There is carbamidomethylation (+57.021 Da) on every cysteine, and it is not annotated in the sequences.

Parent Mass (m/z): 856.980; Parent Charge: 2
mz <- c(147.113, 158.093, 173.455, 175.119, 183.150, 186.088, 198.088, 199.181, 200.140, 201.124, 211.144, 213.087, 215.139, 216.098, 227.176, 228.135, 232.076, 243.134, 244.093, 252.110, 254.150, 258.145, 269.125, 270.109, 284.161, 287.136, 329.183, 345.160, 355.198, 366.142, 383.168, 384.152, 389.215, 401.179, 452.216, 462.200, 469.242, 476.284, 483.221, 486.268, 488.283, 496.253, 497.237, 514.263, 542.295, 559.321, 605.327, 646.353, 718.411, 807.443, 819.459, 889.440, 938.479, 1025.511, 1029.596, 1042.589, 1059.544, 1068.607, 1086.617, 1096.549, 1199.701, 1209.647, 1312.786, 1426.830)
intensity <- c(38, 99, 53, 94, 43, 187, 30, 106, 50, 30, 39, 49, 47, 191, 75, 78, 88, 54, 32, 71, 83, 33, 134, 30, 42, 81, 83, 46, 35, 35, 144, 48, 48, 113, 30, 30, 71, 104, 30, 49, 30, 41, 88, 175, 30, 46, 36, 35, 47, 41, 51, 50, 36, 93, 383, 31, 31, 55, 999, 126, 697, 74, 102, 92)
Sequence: NATNIIGPLTLETLSR
Assignment confidence: 99%
PTMs: none
Chemical formula: C74H129N21O25
Theoretical neutral mass: 1711.9468 Da
Matched intensity: 76%
Bond coverage: 11 of 15
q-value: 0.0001
Fragment matches:
ion	m/z
y10	1086.617
y11	1199.701
y9	1029.596
internal TN	216.098
b2	186.088
b5	514.263
b4-H2O	383.168
b3-H2O	269.125
b4	401.179
internal II-CO	199.181
y4	476.284
y12	1312.786
a2	158.093
y1	175.119
y13	1426.830
b5-NH3	497.237
internal TNI	329.183
b3	287.136
internal NI	228.135
internal II	227.176
y10-H2O	1068.607
internal LE	243.134
y7	819.459
internal NI-CO	200.140
a5	486.268
b4-NH3	384.152
y6	718.411
internal LT	215.139
internal PL-CO	183.150
b5-H2O	496.253
internal PL	211.144
y5	605.327
b3-NH3	270.109
internal LS	201.124
internal TN-H2O	198.088

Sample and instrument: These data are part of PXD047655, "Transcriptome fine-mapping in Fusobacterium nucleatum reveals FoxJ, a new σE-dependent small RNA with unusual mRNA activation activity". Species of origin: Fusobacterium nucleatum subsp. nucleatum ATCC 23726. Recorded for this sample: strain: ATCC 23726; material: cells; genome: NZ_CP028109.1. The protease used was trypsin. Instrument: Orbitrap Fusion, HCD.